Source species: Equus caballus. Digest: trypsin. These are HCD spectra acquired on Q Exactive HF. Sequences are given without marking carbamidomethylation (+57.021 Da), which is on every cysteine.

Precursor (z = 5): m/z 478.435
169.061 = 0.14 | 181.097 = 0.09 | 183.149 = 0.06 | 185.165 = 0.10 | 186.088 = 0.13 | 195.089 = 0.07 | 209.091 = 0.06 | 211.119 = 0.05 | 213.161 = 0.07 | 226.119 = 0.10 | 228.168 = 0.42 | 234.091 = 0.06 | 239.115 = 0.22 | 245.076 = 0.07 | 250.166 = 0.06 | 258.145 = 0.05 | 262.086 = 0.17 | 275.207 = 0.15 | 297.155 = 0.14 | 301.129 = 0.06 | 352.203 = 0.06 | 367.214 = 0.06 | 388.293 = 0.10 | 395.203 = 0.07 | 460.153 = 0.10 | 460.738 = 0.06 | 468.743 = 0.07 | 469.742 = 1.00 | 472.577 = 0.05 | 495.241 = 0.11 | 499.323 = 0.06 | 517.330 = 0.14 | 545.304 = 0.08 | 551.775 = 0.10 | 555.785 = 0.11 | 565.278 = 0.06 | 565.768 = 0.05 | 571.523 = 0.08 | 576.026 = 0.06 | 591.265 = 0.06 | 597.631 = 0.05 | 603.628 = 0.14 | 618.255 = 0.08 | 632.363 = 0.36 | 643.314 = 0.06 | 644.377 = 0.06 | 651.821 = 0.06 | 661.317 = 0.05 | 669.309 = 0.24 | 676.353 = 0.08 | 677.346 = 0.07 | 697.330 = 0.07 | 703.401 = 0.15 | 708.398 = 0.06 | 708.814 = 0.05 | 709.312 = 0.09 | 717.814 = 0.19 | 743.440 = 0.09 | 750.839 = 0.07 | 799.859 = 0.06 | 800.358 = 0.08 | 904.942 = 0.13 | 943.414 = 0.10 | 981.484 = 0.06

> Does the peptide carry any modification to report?
Nope.

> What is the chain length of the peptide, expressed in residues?
Number of residues: 21.

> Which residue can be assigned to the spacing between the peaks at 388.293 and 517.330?
It works out to 129.037, which fits glutamate (E) (residue mass 129.043).

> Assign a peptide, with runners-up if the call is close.
#1 ANGVTHPIDYHTTDYADEIKK: 99%

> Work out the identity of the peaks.
b2-NH3 169.061
b2 186.088
y4-H2O++ 250.166
int(GVT) 258.145
y2 275.207
y6++ 352.203
y3 388.293
y10+++ 395.203
y12+++ 495.241
y4-H2O 499.323
y4 517.330
y15+++ 603.628
y5 632.363
y11-H2O++ 651.821
b7 677.346
y6 703.401
y15++ 904.942
y8 981.484

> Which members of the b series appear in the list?
b2 and b7.